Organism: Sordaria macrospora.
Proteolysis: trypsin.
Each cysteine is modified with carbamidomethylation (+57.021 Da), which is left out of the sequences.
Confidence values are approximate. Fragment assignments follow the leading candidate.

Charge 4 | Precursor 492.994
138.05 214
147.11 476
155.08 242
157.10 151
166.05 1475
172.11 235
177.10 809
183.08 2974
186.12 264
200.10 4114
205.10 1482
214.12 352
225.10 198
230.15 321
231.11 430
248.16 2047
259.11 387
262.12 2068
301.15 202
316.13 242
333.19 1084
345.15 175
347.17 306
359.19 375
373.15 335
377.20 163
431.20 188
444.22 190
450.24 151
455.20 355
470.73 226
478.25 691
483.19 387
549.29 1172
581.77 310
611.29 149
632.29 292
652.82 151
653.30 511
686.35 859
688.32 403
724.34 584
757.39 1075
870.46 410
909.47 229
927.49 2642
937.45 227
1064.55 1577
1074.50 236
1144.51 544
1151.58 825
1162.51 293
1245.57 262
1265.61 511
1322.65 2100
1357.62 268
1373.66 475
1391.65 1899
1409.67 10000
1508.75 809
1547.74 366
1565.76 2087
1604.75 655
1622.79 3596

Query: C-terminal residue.
Lysine (K).

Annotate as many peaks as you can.
1409.67 = y14, 200.10 = b2, 1622.79 = y17, 183.08 = b2-NH3, 927.49 = y9, 1322.65 = y13, 1565.76 = y16, 262.12 = int(FGG), 248.16 = y2, 1391.65 = y14-H2O, 1064.55 = y10, 205.10 = int(FG), 549.29 = y5, 757.39 = y7, 686.35 = y6, 1151.58 = y11, 177.10 = int(FG-CO), 1508.75 = y15, 478.25 = y4, 1265.61 = y12, 147.11 = y1, 231.11 = y4-NH3²⁺, 870.46 = y8, 359.19 = y3-H2O, 214.12 = int(GGV), 230.15 = y2-H2O, 347.17 = b3, 172.11 = a2, 909.47 = y9-H2O, 301.15 = int(GGVS), 225.10 = int(SH), 377.20 = y3, 157.10 = int(GV), 652.82 = y13-H2O²⁺

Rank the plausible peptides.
{"AQFGGVSGNSHGLAHATETK": 0.99}

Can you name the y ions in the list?
y1, y2, y3, y4, y5, y6, y7, y8, y9, y10, y11, y12, y13, y14, y15, y16 and y17.